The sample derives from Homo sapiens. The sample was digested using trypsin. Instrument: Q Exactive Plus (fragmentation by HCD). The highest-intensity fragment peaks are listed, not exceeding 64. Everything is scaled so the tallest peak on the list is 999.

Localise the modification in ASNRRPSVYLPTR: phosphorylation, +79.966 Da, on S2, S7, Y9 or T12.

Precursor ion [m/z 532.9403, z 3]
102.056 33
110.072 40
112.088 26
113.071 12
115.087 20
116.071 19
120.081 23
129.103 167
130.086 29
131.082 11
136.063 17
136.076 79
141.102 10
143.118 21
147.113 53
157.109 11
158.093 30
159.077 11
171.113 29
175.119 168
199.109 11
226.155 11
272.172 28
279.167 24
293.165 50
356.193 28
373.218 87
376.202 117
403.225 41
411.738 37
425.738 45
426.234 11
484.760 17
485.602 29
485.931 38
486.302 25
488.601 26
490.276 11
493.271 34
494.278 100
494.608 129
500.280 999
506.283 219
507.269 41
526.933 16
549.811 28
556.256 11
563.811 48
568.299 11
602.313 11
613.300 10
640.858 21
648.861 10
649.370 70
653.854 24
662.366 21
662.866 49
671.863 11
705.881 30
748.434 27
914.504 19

The modified residue is S7: ASNRRPS[Phospho]VYLPTR. The assignment to S7 agrees with y5 at 649.370 and y6 at 748.434, while the assignment to Y9 does not. Compatible with b2 at 159.077 and b5^2 at 293.165: S7. Not compatible: S2. Modification at S7 explains y3 at 373.218, y5 at 649.370 and y6 at 748.434; modification at T12 does not.

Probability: 0.99
Ion assignments: 175.119 = y1 | 373.218 = y3 | 486.302 = y4 | 649.370 = y5 | 748.434 = y6 | 159.077 = b2 | 293.165 = b5^2 | 556.256 = b9^2 | 157.109 = y1-H2O | 158.093 = y1-NH3 | 356.193 = y3-NH3 | 914.504 = y8-H3PO4 | 568.299 = b5-NH3 | 376.202 = b7-H3PO4^2 | 425.738 = b8-H3PO4^2 | 507.269 = b9-H3PO4^2 | 563.811 = b10-H3PO4^2 | 662.866 = b12-H3PO4^2 | 131.082 = a2 | 500.280 = prec-H3PO4^3 | 526.933 = prec-H2O^3 | 171.113 = int. PT-CO | 199.109 = int. PT | 112.088 = R-NH3 immonium | 136.076 = Y immonium